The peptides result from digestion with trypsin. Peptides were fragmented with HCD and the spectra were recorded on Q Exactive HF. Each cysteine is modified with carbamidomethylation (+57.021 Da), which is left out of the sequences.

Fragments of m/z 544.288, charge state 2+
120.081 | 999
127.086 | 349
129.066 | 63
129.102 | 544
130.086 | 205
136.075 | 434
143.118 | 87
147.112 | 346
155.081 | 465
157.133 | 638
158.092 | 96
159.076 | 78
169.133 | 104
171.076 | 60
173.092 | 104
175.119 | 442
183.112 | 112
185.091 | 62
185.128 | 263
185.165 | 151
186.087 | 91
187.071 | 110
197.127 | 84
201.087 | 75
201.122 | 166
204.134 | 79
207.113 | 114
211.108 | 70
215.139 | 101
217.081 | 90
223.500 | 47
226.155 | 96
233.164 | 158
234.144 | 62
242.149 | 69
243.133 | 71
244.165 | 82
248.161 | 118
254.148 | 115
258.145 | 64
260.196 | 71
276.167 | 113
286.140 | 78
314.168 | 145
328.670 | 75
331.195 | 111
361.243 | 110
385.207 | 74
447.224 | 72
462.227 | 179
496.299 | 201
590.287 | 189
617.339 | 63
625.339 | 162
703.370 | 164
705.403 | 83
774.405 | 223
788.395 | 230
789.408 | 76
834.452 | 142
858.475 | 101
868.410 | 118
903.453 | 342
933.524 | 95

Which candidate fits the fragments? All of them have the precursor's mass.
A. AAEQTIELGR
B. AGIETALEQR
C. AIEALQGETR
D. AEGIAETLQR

C

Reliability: secure
Ion assignments:
ion	m/z
a2	157.13
y1-NH3	158.09
y1	175.12
b2	185.13
y2	276.17
b3	314.17
b4	385.21
y4	462.23
y5	590.29
y6	703.37
y7	774.41
y8	903.45